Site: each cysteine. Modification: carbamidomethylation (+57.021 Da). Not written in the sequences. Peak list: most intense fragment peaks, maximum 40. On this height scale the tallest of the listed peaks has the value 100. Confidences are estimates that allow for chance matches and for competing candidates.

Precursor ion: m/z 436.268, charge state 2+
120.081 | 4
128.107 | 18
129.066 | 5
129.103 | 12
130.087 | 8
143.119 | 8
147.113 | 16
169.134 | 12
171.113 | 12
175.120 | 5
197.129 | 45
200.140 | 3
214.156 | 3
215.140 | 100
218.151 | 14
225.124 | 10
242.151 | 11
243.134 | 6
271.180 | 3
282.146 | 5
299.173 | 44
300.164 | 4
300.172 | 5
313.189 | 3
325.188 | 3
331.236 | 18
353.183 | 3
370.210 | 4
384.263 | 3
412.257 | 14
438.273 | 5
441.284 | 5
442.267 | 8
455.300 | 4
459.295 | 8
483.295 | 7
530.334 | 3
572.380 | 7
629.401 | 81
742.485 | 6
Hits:
- [Acetyl]-SLGLQLAK: 0.85
- anything else: 0.15
Mods: acetylation on the N-terminus
Chemical formula: C39H70N10O12
Share of listed intensity explained: 75%
Cleavages seen: 7 of 7
Species: Homo sapiens
Neutral mass: 870.521 Da
Residues whose order the peaks leave open: none
Marked peaks:
120.081 | 4 (unknown)
128.107 | 18 (unknown)
129.066 | 5 (unknown)
129.103 | 12 (y1-H2O)
130.087 | 8 (y1-NH3)
143.119 | 8 (internal LG-CO)
147.113 | 16 (y1)
169.134 | 12 (unknown)
171.113 | 12 (internal LG)
175.120 | 5 (unknown)
197.129 | 45 (unknown)
200.140 | 3 (y2-H2O)
214.156 | 3 (internal LQ-CO)
215.140 | 100 (a2)
218.151 | 14 (y2)
225.124 | 10 (b2-H2O)
242.151 | 11 (internal LQ)
243.134 | 6 (b2)
271.180 | 3 (unknown)
282.146 | 5 (b3-H2O)
299.173 | 44 (internal GLQ)
300.164 | 4 (unknown)
300.172 | 5 (unknown)
313.189 | 3 (internal QLA)
325.188 | 3 (unknown)
331.236 | 18 (y3)
353.183 | 3 (unknown)
370.210 | 4 (unknown)
384.263 | 3 (unknown)
412.257 | 14 (internal LGLQ)
438.273 | 5 (unknown)
441.284 | 5 (y4-H2O)
442.267 | 8 (y4-NH3)
455.300 | 4 (unknown)
459.295 | 8 (y4)
483.295 | 7 (unknown)
530.334 | 3 (unknown)
572.380 | 7 (y5)
629.401 | 81 (y6)
742.485 | 6 (y7)

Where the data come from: Origin (species): Homo sapiens. Conditions of this sample: material: integrin adhesion complexes from keratinocytes; time: 72 h culture; extract: DTBP-crosslinked integrin adhesion complex isolation, in-gel trypsin digestion. The digestion used trypsin. The experiment used Q Exactive HF as its mass spectrometer.